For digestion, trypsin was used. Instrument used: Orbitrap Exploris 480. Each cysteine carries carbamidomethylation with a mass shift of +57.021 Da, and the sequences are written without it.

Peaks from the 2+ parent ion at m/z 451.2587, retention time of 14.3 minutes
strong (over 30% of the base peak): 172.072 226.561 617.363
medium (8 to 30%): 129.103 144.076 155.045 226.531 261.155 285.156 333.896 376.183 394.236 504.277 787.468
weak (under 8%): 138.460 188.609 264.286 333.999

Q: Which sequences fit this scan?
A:
#1 NGLIKDGGK - 0.99

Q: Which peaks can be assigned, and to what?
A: 129.103 [y1-H2O]; 144.076 [a2]; 155.045 [b2-NH3]; 172.072 [b2]; 261.155 [y3]; 285.156 [b3]; 376.183 [y4]; 394.236 [y8²⁺]; 504.277 [y5]; 617.363 [y6]; 787.468 [y8]

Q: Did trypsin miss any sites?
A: Cleavage did not occur after K5; the total is 1.

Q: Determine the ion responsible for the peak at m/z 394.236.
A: The ion at m/z 394.236 is y8²⁺, corresponding to the last 8 residues (GLIKDGGK), charge 2+.

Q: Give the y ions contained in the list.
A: y3, y4, y5, y6 and y8.